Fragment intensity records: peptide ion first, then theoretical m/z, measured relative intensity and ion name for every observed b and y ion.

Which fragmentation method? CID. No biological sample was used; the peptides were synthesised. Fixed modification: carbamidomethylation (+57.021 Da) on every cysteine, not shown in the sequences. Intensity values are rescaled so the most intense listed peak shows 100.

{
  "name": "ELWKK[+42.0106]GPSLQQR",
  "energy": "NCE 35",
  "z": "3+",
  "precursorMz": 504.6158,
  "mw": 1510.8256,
  "moz": [542.317,635.357,364.706,431.236,393.217,478.270,544.320,728.405,303.178,631.352,243.134,484.764,785.426,272.664,691.899,175.119,216.122,392.721,541.306,605.335,784.435,316.180,364.211,429.213,441.248],
  "ab": [100,86,73,45,40,32,23,22,16,16,7,5,5,4,4,3,3,3,3,3,3,1,1,1,1],
  "label": ["y9++","y10++","y6++","y3","y7++","y8++","y4","y6","y2","y5","b2","b8++","y7","y4++","y11++","y1","y3++","b6++","b9++","b10++","b6","y5++","b5++","b3","b7++"]
}

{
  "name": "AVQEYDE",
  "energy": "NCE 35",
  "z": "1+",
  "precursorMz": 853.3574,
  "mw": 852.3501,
  "moz": [706.304,591.277,683.252,428.214,555.193,782.320,426.151,263.087,299.171],
  "ab": [100,66,42,29,14,5,3,2,2],
  "label": ["b6","b5","y5","b4","y4","y6","y3","y2","b3"]
}

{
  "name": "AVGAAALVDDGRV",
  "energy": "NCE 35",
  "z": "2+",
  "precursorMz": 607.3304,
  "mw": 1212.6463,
  "moz": [548.791,660.331,773.415,554.330,844.452,915.489,441.246,370.208,522.278,299.171,1043.548,493.767,561.263,1096.575,228.134,422.730,458.248],
  "ab": [100,29,25,20,18,15,8,7,7,6,6,4,4,4,3,3,2],
  "label": ["b12++","y6","y7","b7","y8","y9","b6","b5","y11++","b4","y11","y10++","y5","b12","b3","y8++","y9++"]
}